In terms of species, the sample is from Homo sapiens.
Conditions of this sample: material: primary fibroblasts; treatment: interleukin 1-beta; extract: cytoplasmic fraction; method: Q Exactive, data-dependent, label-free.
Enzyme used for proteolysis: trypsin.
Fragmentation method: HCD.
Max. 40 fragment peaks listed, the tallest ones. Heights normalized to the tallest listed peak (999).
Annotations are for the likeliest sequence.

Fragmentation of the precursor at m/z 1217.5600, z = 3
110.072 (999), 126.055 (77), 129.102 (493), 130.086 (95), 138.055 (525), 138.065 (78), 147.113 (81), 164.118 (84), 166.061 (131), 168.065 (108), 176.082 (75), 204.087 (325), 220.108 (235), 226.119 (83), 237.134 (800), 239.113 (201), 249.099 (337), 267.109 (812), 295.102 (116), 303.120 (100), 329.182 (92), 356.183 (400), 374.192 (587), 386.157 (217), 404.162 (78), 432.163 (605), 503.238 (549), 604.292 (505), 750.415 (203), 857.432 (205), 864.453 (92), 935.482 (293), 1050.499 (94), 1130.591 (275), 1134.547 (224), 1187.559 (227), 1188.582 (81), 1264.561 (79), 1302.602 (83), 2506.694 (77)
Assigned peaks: 147.11 y1 +K, 604.29 y6, 864.45 y8 +FL, 935.48 y9 +A, 1050.50 y10 +D, 1187.56 y11 +H, 1302.60 y12 +D, 237.13 b2 +VH, 374.19 b3 +H, 503.24 b4 +E, 129.10 y1-H2O, 130.09 y1-NH3, 329.18 y3-H2O, 356.18 b3-H2O, 226.12 internal PQ, 239.11 internal HE-CO, 249.10 internal HE-H2O, 267.11 internal HE, 110.07 imm. H
Shortlist:
  VHHEPQLSDKVHNDAQSFDYDHDAFLGAEEAK with an M+1 precursor - 0.85
Formula: C159H229N45O55; Share of listed intensity explained: 64%; Cleavages seen: 10 of 31; Source protein: Calumenin (CALU, O43852); Organism: Homo sapiens; Neutral mass: 3649.658 Da (M+1 peak)